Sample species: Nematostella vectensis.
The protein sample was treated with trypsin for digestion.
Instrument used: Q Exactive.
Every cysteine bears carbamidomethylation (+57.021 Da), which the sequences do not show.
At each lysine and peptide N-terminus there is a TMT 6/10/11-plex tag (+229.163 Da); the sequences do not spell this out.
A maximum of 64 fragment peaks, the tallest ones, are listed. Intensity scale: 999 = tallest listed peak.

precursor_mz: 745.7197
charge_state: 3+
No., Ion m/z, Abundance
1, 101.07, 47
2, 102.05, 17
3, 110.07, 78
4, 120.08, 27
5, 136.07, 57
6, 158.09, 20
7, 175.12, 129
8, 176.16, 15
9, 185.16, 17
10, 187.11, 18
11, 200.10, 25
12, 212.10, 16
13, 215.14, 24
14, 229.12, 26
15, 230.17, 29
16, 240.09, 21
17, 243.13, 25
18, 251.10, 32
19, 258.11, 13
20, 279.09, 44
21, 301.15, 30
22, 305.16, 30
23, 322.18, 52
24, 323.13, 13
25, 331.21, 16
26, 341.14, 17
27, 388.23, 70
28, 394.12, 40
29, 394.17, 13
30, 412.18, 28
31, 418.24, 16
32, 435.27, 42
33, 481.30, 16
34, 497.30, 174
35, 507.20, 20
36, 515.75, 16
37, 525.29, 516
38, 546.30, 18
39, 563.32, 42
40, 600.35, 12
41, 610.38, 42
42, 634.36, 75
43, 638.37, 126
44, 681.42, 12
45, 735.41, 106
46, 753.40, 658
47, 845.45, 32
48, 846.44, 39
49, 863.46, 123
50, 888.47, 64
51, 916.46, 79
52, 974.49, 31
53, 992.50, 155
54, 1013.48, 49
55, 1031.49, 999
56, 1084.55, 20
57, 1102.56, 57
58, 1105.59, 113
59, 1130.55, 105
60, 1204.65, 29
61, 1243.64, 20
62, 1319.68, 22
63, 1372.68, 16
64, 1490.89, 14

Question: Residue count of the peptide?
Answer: A total of 17 residues.

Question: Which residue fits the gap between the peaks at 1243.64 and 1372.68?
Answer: The distance between the peaks is 129.04, which fits the residue mass of glutamate (E), 129.04.

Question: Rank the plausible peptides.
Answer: TGHIDYDVLEQTAQLFR
Probability correct: 99%

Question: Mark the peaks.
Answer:
y1 175.12
y2 322.18
y3 435.27
y4 563.32
y5 634.36
y6 735.41
y7 863.46
y8 992.50
y9 1105.59
y10 1204.65
y11 1319.68
b1 331.21
b2 388.23
b3 525.29
b4 638.37
b5 753.40
b6 916.46
b7 1031.49
b8 1130.55
b9 1243.64
b10 1372.68
y1-NH3 158.09
y2-NH3 305.16
y3-NH3 418.24
y4-NH3 546.30
y7-H2O 845.45
y7-NH3 846.44
y8-H2O 974.49
b7-H2O 1013.48
a3 497.30
a4 610.38
a6 888.47
a8 1102.56
int(AQ) 200.10
int(LE-CO) 215.14
int(ID) 229.12
int(EQ-H2O) 240.09
int(LE) 243.13
int(DY-CO) 251.10
int(EQ) 258.11
int(DY) 279.09
int(QTA) 301.15
int(DYD) 394.12
int(IDYD) 507.20
immonium Q 101.07
immonium E 102.05
immonium H 110.07
immonium F 120.08
immonium Y 136.07
intact tag 230.17

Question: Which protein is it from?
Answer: glycine hydroxymethyltransferase (NEMVEDRAFT_v1g184037, A7S060), residues 191 to 207.

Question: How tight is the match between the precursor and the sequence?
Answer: Compared with the calculated m/z (745.7251), the error amounts to -7.2 ppm.

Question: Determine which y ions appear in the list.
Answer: y1, y2, y3, y4, y5, y6, y7, y8, y9, y10 and y11.

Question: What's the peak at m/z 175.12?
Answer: Ion: y1. m/z: 175.12. Corresponds to the last residue (R), charge 1+.